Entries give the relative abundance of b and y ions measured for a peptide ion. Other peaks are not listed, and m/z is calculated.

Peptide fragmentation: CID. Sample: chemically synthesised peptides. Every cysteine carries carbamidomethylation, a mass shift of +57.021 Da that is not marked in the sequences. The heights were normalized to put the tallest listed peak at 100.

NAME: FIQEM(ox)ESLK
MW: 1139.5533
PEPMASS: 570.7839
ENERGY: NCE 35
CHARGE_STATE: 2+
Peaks
260.197 : 8.0 y2+,
261.160 : 24.0 b2+,
312.157 : 2.0 y5++,
347.229 : 7.0 y3+,
376.678 : 1.0 y6++,
389.218 : 14.0 b3+,
476.271 : 8.0 y4+,
518.261 : 7.0 b4+,
623.307 : 13.0 y5+,
665.296 : 3.0 b5+,
752.349 : 41.0 y6+,
794.339 : 7.0 b6+,
880.408 : 100.0 y7+,
881.371 : 39.0 b7+,
993.492 : 3.0 y8+,
994.455 : 11.0 b8+

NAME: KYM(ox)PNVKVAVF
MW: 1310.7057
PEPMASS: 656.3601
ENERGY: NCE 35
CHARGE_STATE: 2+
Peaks
265.155 : 13.0 y2+,
292.166 : 5.0 b2+,
336.192 : 2.0 y3+,
375.186 : 27.0 b6++,
435.260 : 5.0 y4+,
437.263 : 5.0 y8++,
439.201 : 61.0 b3+,
488.768 : 33.0 b8++,
510.781 : 21.0 y9++,
524.286 : 60.0 b9++,
536.254 : 2.0 b4+,
563.355 : 18.0 y5+,
573.821 : 100.0 b10++,
592.313 : 11.0 y10++,
650.297 : 3.0 b5+,
662.424 : 2.0 y6+,
749.365 : 99.0 b6+,
776.466 : 1.0 y7+,
873.519 : 53.0 y8+,
877.460 : 27.0 b7+,
976.528 : 20.0 b8+,
1020.555 : 10.0 y9+,
1047.566 : 17.0 b9+,
1146.634 : 3.0 b10+,
1183.618 : 14.0 y10+

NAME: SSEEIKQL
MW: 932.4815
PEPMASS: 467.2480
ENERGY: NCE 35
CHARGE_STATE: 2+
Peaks
132.102 : 1.0 y1+,
175.071 : 22.0 b2+,
260.160 : 24.0 y2+,
304.114 : 10.0 b3+,
337.671 : 1.0 b6++,
380.216 : 22.0 y6++,
388.255 : 100.0 y3+,
401.701 : 37.0 b7++,
423.732 : 11.0 y7++,
433.157 : 40.0 b4+,
501.340 : 57.0 y4+,
546.241 : 74.0 b5+,
630.382 : 48.0 y5+,
674.336 : 33.0 b6+,
759.425 : 53.0 y6+,
802.394 : 95.0 b7+,
846.457 : 2.0 y7+

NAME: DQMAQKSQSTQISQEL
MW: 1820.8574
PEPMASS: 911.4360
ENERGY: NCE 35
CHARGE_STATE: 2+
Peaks
261.145 : 1.0 y2+,
375.133 : 7.0 b3+,
389.203 : 5.0 y3+,
446.170 : 8.0 b4+,
459.211 : 7.0 b8++,
476.235 : 30.0 y4+,
574.229 : 11.0 b5+,
589.319 : 17.0 y5+,
617.280 : 2.0 b11++,
624.825 : 1.0 y11++,
673.822 : 11.0 b12++,
688.854 : 2.0 y12++,
702.324 : 10.0 b6+,
717.378 : 24.0 y6+,
724.373 : 7.0 y13++,
781.367 : 23.0 b14++,
789.356 : 27.0 b7+,
818.425 : 19.0 y7+,
845.889 : 100.0 b15++,
853.923 : 7.0 y15++,
917.415 : 12.0 b8+,
1004.447 : 22.0 b9+,
1033.516 : 10.0 y9+,
1105.494 : 27.0 b10+,
1120.548 : 25.0 y10+,
1233.553 : 33.0 b11+,
1248.643 : 19.0 y11+,
1346.637 : 97.0 b12+,
1376.702 : 13.0 y12+,
1433.669 : 19.0 b13+,
1447.739 : 7.0 y13+,
1561.728 : 4.0 b14+,
1578.779 : 1.0 y14+

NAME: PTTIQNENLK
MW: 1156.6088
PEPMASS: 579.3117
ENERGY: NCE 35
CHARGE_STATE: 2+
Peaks
199.108 : 14.0 b2+,
260.197 : 4.0 y2+,
300.155 : 10.0 b3+,
373.196 : 3.0 y6++,
374.240 : 11.0 y3+,
413.239 : 12.0 b4+,
429.738 : 6.0 y7++,
480.261 : 7.0 y8++,
503.282 : 12.0 y4+,
530.785 : 9.0 y9++,
541.298 : 15.0 b5+,
617.325 : 44.0 y5+,
655.341 : 3.0 b6+,
745.384 : 86.0 y6+,
784.384 : 7.0 b7+,
858.468 : 46.0 y7+,
898.427 : 5.0 b8+,
959.516 : 100.0 y8+,
1011.511 : 12.0 b9+,
1060.563 : 22.0 y9+

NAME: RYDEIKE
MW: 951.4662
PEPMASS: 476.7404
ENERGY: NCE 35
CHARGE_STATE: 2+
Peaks
148.060 : 5.0 y1+,
276.155 : 16.0 y2+,
389.239 : 30.0 y3+,
398.690 : 6.0 y6++,
403.214 : 9.0 b6++,
435.199 : 16.0 b3+,
518.282 : 6.0 y4+,
564.241 : 48.0 b4+,
677.325 : 100.0 b5+,
805.420 : 23.0 b6+

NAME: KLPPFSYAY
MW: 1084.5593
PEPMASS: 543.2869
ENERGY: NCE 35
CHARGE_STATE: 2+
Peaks
182.081 : 28.0 y1+,
242.186 : 36.0 b2+,
253.118 : 12.0 y2+,
339.239 : 6.0 b3+,
416.182 : 4.0 y3+,
417.231 : 4.0 b7++,
436.292 : 2.0 b4+,
452.750 : 48.0 b8++,
503.214 : 8.0 y4+,
583.360 : 10.0 b5+,
650.282 : 2.0 y5+,
670.392 : 7.0 b6+,
747.335 : 20.0 y6+,
833.456 : 23.0 b7+,
844.388 : 100.0 y7+,
904.493 : 77.0 b8+

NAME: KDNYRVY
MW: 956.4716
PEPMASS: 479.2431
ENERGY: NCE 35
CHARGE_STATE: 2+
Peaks
182.081 : 28.2 y1+,
244.129 : 5.1 b2+,
281.150 : 7.7 y2+,
339.172 : 12.8 b5++,
388.706 : 25.6 b6++,
437.251 : 7.7 y3+,
600.314 : 12.8 y4+,
677.337 : 2.6 b5+,
714.357 : 46.1 y5+,
776.405 : 15.4 b6+,
829.384 : 100.0 y6+

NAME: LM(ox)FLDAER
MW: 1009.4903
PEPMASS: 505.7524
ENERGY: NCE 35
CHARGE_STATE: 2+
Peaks
175.119 : 2.0 y1+,
261.127 : 21.0 b2+,
304.162 : 2.0 y2+,
375.199 : 8.0 y3+,
408.195 : 11.0 b3+,
449.210 : 13.0 y7++,
490.226 : 15.0 y4+,
521.279 : 2.0 b4+,
603.310 : 15.0 y5+,
636.306 : 5.0 b5+,
750.378 : 100.0 y6+,
836.386 : 2.0 b7+,
897.413 : 4.0 y7+

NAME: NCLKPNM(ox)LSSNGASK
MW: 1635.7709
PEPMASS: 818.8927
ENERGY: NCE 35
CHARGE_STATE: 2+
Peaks
275.081 : 11.5 b2+,
388.165 : 29.5 b3+,
516.260 : 2.6 b4+,
561.266 : 2.6 y11++,
563.278 : 5.1 y6+,
625.314 : 6.4 y12++,
650.310 : 10.3 y7+,
681.856 : 5.1 y13++,
727.356 : 1.3 b6+,
761.871 : 7.7 y14++,
763.394 : 3.8 y8+,
987.475 : 5.1 b8+,
1024.473 : 2.6 y10+,
1074.507 : 2.6 b9+,
1121.526 : 100.0 y11+,
1249.620 : 16.7 y12+,
1275.582 : 2.6 b11+,
1362.705 : 5.1 y13+,
1403.641 : 2.6 b13+,
1490.673 : 1.3 b14+